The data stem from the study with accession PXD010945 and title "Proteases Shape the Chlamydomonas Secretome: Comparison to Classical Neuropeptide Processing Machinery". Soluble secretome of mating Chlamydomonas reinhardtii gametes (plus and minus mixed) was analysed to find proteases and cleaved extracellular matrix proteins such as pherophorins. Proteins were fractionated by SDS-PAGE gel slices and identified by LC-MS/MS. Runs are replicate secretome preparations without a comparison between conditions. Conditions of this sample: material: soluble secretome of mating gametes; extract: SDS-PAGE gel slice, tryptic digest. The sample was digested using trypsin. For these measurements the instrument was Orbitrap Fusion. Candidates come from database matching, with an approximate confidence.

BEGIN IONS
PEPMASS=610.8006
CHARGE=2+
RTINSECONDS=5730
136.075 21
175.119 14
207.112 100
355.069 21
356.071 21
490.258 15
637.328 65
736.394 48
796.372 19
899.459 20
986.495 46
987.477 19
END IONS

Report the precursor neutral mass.
A neutral mass of 1219.587 Da follows from (m/z − 1.00728) × 2.

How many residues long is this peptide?
Peptide length = 10 residues.

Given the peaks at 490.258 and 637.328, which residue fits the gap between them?
For a gap of 147.070, the match is phenylalanine (F), with residue mass 147.068.

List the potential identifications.
#1 SFSYVFVTDR (confidence 0.99)

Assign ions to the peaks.
136.075 is imm. Y | 175.119 is y1 | 207.112 is a2 | 490.258 is y4 | 637.328 is y5 | 736.394 is y6 | 899.459 is y7 | 986.495 is y8

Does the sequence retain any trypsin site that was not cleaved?
The peptide contains none.

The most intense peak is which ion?
The ion a2 gives the peak at m/z 207.112; it corresponds to the first 2 residues (SF), charge 1+, minus CO.